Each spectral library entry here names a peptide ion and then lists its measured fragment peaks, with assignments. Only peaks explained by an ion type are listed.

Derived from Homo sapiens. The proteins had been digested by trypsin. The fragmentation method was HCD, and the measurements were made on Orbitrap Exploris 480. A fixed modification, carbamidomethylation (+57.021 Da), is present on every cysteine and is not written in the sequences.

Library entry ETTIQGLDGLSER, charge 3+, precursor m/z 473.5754
143.118	28	int. GL-CO
171.114	7	int. GL
175.119	36	y1+
314.134	13	b3-H2O+
391.194	56	y3+
427.222	10	b4-H2O+
504.277	17	y4+
561.300	43	y5+
612.306	10	b6-H2O+
630.314	12	b6+
658.322	9	y6-H2O+
676.325	100	y6+
846.426	12	y8+
Confidence: 99%

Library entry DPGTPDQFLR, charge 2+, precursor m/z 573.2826
120.081	5	Imm-F
155.082	5	int. PG
175.120	13	y1+
185.092	19	a2+
213.087	23	b2+
252.097	8	b3-H2O+
256.129	9	int. PGT
270.107	20	b3+
288.203	7	y2+
353.147	7	b4-H2O+
371.155	12	b4+
388.208	10	y6++
429.727	7	y7-H2O++
563.330	21	y4+
678.359	9	y5+
758.390	6	y6-NH3+
775.409	100	y6+
915.464	6	y8-H2O+
933.481	23	y8+
Confidence: 99%